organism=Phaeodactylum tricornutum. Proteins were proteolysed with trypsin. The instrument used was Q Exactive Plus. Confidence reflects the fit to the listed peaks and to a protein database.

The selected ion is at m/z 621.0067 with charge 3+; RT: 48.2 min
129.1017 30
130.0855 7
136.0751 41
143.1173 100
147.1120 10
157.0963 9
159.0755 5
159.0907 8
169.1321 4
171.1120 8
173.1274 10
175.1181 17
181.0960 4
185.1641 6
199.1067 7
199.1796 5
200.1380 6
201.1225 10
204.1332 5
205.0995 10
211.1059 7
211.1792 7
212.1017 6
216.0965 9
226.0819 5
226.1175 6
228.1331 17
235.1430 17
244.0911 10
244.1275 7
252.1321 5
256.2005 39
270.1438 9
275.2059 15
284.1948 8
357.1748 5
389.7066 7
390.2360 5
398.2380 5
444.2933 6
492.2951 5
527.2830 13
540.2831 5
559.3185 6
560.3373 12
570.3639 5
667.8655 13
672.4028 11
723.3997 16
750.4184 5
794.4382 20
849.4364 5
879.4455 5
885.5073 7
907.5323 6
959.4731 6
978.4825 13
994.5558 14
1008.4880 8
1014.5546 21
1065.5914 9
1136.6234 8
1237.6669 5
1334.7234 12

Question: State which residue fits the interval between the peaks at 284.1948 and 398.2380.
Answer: It works out to 114.0432, which fits asparagine (N) (residue mass 114.0429).

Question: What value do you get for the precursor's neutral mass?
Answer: A neutral mass of 1859.998 Da follows from (m/z − 1.00728) × 3.

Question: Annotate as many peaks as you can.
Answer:
- y(1)+ +K, 147.1120
- y(2)+ +K, 275.2059
- y(3)+ +D, 390.2360
- y(5)+ +GL, 560.3373
- y(6)+ +Y, 723.3997
- y(7)+ +A, 794.4382
- y(9)+ +SL, 994.5558
- y(10)+ +A, 1065.5914
- y(11)+ +A, 1136.6234
- y(12)+ +T, 1237.6669
- y(13)+ +P, 1334.7234
- y(13)++, 667.8655
- b(1)+ +[Carbamidomethyl]-I, 171.1120
- b(2)+ +I, 284.1948
- b(3)+ +N, 398.2380
- b(4)+ +E, 527.2830
- y(1)-H2O+, 129.1017
- y(1)-NH3+, 130.0855
- b(8)-H2O+, 849.4364
- a(1)+, 143.1173
- a(2)+, 256.2005
- AS internal, 159.0755
- SL-CO internal, 173.1274
- PT-H2O internal, 181.0960
- PT internal, 199.1067
- IN-CO internal, 200.1380
- SL internal, 201.1225
- NE-CO internal, 216.0965
- NE-H2O internal, 226.0819
- IN internal, 228.1331
- NE internal, 244.0911
- DK internal, 244.1275
- PTA-H2O internal, 252.1321
- PTA internal, 270.1438
- INE internal, 357.1748
- imm(Y), 136.0751

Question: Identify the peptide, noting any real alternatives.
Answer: [Carbamidomethyl]-IINEPTAASLAYGLDKK
Assignment confidence: highly likely
Alternative assignments: none found

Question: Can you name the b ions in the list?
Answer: b1, b2, b3 and b4.